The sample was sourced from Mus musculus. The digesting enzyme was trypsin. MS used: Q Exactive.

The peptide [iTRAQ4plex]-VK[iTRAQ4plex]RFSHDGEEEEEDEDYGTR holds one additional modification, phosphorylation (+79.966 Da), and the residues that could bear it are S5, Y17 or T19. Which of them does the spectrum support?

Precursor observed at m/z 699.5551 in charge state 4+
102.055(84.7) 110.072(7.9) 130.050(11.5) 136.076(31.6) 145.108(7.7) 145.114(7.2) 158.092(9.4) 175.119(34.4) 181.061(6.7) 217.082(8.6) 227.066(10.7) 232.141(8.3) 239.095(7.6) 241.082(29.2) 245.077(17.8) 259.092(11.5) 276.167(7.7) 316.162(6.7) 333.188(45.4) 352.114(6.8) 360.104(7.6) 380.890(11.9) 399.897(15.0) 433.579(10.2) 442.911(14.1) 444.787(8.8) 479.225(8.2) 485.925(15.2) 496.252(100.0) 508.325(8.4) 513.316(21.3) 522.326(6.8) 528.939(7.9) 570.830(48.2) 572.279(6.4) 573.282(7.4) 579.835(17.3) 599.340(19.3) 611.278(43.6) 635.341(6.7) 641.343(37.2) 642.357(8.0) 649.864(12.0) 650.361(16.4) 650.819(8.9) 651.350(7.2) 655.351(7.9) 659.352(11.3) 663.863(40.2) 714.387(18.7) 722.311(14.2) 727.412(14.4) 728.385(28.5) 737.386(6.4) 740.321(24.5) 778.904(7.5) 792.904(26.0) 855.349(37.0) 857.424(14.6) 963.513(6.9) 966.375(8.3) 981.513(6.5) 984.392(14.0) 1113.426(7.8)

The observation of y(4) at 496.252, y(5) at 611.278 and y(7) at 855.349 is consistent with S5 and inconsistent with Y17. Ion(s) y(3) at 333.188, y(4) at 496.252 and y(5) at 611.278: match for S5, no match for T19. Site: S5. Peptide: [iTRAQ4plex]-VK[iTRAQ4plex]RFS[Phospho]HDGEEEEEDEDYGTR.

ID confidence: near certain
Fragment matches:
  496.252 y(4)
  102.055 imm(E)
  570.830 b(7)-H3PO4++
  333.188 y(3)
  611.278 y(5)
  663.863 b(9)-H3PO4++
  855.349 y(7)
  175.119 y(1)
  136.076 imm(Y)
  241.082 internal EE-H2O
  728.385 b(10)-H3PO4++
  792.904 b(11)-H3PO4++
  740.321 y(6)
  513.316 b(6)-H3PO4++
  599.340 b(8)-H3PO4++
  245.077 internal ED
  857.424 b(12)-H3PO4++
  722.311 y(6)-H2O
  984.392 y(8)
  259.092 internal EE
  227.066 internal ED-H2O
  158.092 y(1)-NH3
  444.787 b(5)-H3PO4++
  217.082 internal ED-CO
  966.375 y(8)-H2O
  479.225 y(4)-NH3
  110.072 imm(H)
  1113.426 y(9)
  145.108 tag ion
  276.167 y(2)
  360.104 internal DED
  316.162 y(3)-NH3